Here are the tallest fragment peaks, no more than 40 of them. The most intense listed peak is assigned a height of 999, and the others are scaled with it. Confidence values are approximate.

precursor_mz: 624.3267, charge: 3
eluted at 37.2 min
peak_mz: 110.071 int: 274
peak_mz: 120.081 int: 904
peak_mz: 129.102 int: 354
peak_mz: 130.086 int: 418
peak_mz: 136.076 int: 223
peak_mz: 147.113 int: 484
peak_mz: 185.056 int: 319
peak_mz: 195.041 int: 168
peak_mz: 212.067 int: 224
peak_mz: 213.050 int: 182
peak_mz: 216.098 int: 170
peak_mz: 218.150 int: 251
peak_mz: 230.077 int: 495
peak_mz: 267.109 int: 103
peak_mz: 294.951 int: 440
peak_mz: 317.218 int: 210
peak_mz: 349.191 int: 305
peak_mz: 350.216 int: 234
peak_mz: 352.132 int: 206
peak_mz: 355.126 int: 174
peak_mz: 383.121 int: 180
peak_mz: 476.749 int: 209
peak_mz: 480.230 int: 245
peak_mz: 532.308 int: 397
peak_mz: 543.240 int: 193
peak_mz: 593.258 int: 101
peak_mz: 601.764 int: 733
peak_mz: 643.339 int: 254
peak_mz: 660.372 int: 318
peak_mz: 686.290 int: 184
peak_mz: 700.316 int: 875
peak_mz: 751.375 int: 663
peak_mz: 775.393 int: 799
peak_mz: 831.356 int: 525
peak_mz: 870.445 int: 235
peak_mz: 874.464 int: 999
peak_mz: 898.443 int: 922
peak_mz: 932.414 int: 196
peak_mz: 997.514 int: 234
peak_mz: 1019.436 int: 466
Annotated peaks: 147.113 y1 +K, 317.218 y3 +AV, 532.308 y5 +SQ, 660.372 y6 +Q, 775.393 y7 +D, 874.464 y8 +V, 350.216 b3 +VLH, 751.375 b7, 898.443 b8 +F, 997.514 b9 +V, 129.102 y1-H2O, 130.086 y1-NH3, 643.339 y6-NH3, 870.445 a8, 216.098 internal TN, 267.109 internal HE, 110.071 imm. H, 120.081 imm. F
Peptide matches:
1. VLHEGTNFVVDQSQAVK: 99%
Modifications: none | Molecular formula: C82H131N23O27 | Mass error: -0.1 ppm | Intensity explained: 54% | Source protein: Scaffold protein ILK (ILK, Q13418) | Position in protein: 280-296 | Precursor neutral mass: 1869.958 Da

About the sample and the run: The sample under study is from Homo sapiens. Fragmentation: HCD.